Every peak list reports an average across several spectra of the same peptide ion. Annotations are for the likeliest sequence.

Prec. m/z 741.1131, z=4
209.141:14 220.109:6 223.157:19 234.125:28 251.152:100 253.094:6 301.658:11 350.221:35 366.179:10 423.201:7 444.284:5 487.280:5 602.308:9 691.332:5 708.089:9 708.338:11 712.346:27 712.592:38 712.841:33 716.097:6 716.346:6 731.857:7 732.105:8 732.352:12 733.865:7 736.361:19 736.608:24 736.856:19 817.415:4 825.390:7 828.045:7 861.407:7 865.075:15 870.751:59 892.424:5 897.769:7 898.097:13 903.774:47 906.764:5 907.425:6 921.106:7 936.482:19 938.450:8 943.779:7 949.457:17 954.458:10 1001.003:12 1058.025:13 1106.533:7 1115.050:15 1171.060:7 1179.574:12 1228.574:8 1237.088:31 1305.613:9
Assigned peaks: 444.284 [y4] | 712.841 [y25^4] | 251.152 [b2] | 350.221 [b3] | 487.280 [b4] | 602.308 [b5] | 301.658 [b5^2] | 366.179 [b6^2] | 423.201 [b7^2] | 223.157 [a2] | 736.608 [prec-18^4] | 736.856 [prec-17^4]
Best hit: LHVHDENNECGIGDVVEIRECRPLSK
Est. probability: 0.90
Modified residues: none
Chemical formula: C123H201N39O42S2
Monoisotopic mass: 2960.4233 Da
Share of listed intensity explained: 33%
Protein match: Small ribosomal subunit protein uS17 (rpsQ, P0AG63)
Protein's organism: Escherichia coli
Stretches of unproven order: N8-R22, P23-K26

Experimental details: Organism: Escherichia coli. Dissociation method: HCD.